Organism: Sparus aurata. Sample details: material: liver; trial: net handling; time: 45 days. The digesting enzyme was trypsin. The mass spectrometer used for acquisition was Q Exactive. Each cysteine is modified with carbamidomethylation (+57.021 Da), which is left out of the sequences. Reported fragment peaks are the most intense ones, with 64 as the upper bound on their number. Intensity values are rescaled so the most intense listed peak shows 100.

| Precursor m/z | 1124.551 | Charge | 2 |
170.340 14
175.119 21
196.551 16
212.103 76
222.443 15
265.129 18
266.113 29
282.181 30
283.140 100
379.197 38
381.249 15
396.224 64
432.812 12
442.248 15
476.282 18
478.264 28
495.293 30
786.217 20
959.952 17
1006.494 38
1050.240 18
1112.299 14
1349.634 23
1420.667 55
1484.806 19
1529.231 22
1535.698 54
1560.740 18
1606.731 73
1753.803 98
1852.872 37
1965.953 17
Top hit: NPALVFADADLDQCIETTVR
Confidence: firm, 99%
Mods: only the fixed ones | Molecular formula: C96H154N26O34S | Cleavages seen: 11 of 19 | Organism: Sparus aurata
Fragment assignments:
170.340 14 <none>
175.119 21 <y1>
196.551 16 <none>
212.103 76 <b2>
222.443 15 <none>
265.129 18 <b3-H2O>
266.113 29 <b3-NH3>
282.181 30 <internal-PAL>
283.140 100 <b3>
379.197 38 <b4-NH3>
381.249 15 <internal-PALV>
396.224 64 <b4>
432.812 12 <none>
442.248 15 <none>
476.282 18 <y4>
478.264 28 <b5-NH3>
495.293 30 <b5>
786.217 20 <none>
959.952 17 <none>
1006.494 38 <y8>
1050.240 18 <none>
1112.299 14 <none>
1349.634 23 <y11>
1420.667 55 <y12>
1484.806 19 <none>
1529.231 22 <none>
1535.698 54 <y13>
1560.740 18 <none>
1606.731 73 <y14>
1753.803 98 <y15>
1852.872 37 <y16>
1965.953 17 <y17>